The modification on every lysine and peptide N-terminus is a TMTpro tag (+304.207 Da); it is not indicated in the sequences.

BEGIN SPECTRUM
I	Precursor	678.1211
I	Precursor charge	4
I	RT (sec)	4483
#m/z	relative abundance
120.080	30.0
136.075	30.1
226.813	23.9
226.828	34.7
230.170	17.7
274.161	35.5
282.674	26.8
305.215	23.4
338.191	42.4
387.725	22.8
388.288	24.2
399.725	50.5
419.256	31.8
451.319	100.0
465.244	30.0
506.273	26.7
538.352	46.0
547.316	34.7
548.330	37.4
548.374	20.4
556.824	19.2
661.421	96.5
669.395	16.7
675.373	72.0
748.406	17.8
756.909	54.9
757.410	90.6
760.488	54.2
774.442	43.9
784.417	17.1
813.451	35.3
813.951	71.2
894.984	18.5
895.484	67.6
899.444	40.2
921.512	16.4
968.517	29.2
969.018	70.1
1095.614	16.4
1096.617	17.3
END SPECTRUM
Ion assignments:
- y9^2, 556.824
- y13^2, 756.909
- y14^2, 813.451
- y15^2, 894.984
- y16^2, 968.517
- b1, 419.256
- b2, 547.316
- b3, 675.373
- b4, 774.442
- b5, 921.512
- y9-NH3, 1095.614
- b4-NH3, 757.410
- immonium F, 120.080
- immonium Y, 136.075
- tag ion, 305.215
- y9-NH3+i, 1096.617
Top hit: NQQVFYIGTNQPEVLTEIRR
Probability: 90%
Modifications: only the fixed ones
Chemical formula: C114[13C]7H194N32[15N]2O36
Calculated monoisotopic mass: 2708.4571 Da
Matched intensity: 36%
Cleavages seen: 8 of 19
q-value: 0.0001
Stretches of unproven order: G8-Q11, P12-R20

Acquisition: Digest: trypsin. Instrument for these spectra: Orbitrap Fusion Lumos.